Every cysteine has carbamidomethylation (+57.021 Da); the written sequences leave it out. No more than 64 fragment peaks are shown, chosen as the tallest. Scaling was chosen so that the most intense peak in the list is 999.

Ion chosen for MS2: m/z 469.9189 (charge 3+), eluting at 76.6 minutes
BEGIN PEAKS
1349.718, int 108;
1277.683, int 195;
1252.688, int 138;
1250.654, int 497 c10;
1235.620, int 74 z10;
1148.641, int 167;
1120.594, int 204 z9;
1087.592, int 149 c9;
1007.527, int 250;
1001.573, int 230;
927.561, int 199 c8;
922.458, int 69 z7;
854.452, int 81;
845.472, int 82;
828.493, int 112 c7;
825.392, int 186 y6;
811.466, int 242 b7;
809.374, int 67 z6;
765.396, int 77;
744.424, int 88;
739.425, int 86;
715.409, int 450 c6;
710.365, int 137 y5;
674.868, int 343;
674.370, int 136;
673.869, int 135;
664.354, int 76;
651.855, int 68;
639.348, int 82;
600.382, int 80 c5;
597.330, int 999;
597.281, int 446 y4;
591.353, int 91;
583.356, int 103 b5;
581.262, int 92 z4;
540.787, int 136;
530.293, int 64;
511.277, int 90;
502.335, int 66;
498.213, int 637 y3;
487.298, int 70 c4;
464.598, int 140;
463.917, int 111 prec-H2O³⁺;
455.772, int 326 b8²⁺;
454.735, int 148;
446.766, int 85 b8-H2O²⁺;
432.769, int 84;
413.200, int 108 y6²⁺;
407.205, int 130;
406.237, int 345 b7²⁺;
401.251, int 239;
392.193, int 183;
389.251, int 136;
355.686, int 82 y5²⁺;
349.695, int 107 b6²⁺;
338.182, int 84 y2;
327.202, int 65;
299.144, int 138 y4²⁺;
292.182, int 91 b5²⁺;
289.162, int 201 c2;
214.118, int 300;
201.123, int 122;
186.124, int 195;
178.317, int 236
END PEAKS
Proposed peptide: RDVVIDLVCYR
Confidence: very strong, 99%
Elemental formula: C61H102N18O18S
Theoretical neutral mass: 1406.7340 Da
Intensity explained: 49%
Neutral mass: 1406.735 Da
Residues the ladder does not order: none

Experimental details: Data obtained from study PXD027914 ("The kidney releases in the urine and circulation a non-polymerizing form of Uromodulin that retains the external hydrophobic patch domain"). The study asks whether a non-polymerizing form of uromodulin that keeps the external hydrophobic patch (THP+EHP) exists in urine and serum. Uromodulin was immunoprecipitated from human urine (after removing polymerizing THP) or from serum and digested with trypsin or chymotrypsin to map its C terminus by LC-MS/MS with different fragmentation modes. Recorded for this sample: organism: Homo sapiens; method: Orbitrap Fusion Lumos, trypsin digest, EThcD. enzyme=trypsin. Fragment ions were generated by EThcD.